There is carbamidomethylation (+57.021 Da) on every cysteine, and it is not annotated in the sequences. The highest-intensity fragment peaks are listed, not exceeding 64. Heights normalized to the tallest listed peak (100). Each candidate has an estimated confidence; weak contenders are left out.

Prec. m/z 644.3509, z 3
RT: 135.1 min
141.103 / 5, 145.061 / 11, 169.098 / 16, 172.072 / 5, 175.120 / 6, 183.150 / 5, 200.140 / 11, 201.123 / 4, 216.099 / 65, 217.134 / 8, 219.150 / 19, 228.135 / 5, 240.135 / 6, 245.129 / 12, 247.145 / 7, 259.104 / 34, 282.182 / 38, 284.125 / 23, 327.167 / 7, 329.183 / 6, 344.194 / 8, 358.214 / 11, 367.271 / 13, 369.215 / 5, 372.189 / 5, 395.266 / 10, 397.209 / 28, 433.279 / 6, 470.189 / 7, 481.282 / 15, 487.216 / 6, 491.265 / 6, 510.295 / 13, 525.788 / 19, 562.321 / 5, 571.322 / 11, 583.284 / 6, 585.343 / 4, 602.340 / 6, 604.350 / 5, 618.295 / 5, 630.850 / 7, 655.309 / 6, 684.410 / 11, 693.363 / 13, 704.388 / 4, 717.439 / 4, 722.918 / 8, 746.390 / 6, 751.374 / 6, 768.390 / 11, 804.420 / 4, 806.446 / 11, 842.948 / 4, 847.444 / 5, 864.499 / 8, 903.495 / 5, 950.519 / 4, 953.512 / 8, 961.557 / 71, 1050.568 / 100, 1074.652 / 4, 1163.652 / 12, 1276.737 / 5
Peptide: SGNIDPALIPFIMEKTGK
Conf.: strong
Runners-up: SGNLDPALIPFIMEKTGK (very weak)
Leucine and isoleucine cannot be told apart here.
PTMs: none; Molecular formula: C87H143N21O26S; Monoisotopic mass: 1930.0234 Da; Explained intensity: 50%; Cleavages seen: 12 of 17; Taxon: Staphylococcus aureus; Measured neutral mass: 1930.031 Da
Fragment assignments, assuming the first: y4 = 433.28 | y5 +E = 562.32 | y6 +M = 693.36 | y7 +I = 806.45 | y8 +F = 953.51 | y9 +P = 1050.57 | y9^2 = 525.79 | y10 +I = 1163.65 | y11 +L = 1276.74 | y13^2 +PA = 722.92 | b2 +SG = 145.06 | b3 +N = 259.10 | b4 +I = 372.19 | b5 +D = 487.22 | b7 +PA = 655.31 | b8 +L = 768.39 | b5-NH3 = 470.19 | a4 = 344.19 | internal PAL = 282.18 | internal DPA = 284.13 | internal IPF = 358.21 | internal PALI = 395.27 | internal IDPA = 397.21 | internal PFIME = 618.30 | internal PFIMEK = 746.39

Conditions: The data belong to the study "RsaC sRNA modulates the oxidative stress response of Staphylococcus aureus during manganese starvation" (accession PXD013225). Source organism: Staphylococcus aureus. The study examines how the atypical small RNA RsaC of Staphylococcus aureus controls the oxidative stress response, manganese import and nutritional immunity. Label-free proteomics compared cytoplasmic proteins of tested strains grown for 6 h in BHI or in manganese-depleted (chelex-treated) BHI with or without added MnCl2. Sample details: material: cytoplasmic proteins; method: label-free nanoLC-MS/MS. Enzymatic digestion was performed using trypsin.